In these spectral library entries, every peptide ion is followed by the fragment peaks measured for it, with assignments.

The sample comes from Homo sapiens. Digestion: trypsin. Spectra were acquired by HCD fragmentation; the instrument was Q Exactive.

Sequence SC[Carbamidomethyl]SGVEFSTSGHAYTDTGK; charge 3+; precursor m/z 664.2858
147.113 311 y(1)
157.061 398
157.097 227 internal-GV
171.076 139
175.119 267
186.124 196 y(2)-H2O
191.118 203
195.088 150 internal-GH
196.006 326
199.071 119 internal-TD-H2O
201.123 229 internal-VE-CO
204.134 597 y(2)
209.103 121 internal-HA
213.033 539
217.082 130 internal-TD
219.113 192
220.075 385 a(2)
226.083 141
226.118 308 internal-SGV-H2O
229.119 243 internal-VE
231.113 192
235.108 206 internal-FS
244.093 405
244.129 387 internal-SGV
248.070 709 b(2)
249.123 489
259.108 121
286.138 155 internal-GVE
305.182 999 y(3)
334.140 264
345.177 137
353.157 135 internal-SGHA
355.165 166
373.172 213 internal-SGVE
374.115 119 b(4)-H2O
420.207 165 y(4)
431.239 165
447.212 124
470.200 147
521.257 379 y(5)
541.239 277
558.258 185
560.278 141
612.778 147 y(12) 2+
646.273 120
647.310 333
684.321 581 y(6)
686.311 239 y(13) 2+
688.312 150
728.302 120
750.839 125 y(14) 2+
755.354 559 y(7)
833.346 152
875.422 298
892.415 171 y(8)
920.386 168
949.431 240 y(9)
1036.463 340 y(10)
1137.515 203 y(11)
1138.520 242 y(11) M+1
1224.569 375
1225.554 288
1371.604 142 y(13)
1372.613 165 y(13) M+1
Confidence in the match: near certain, 99%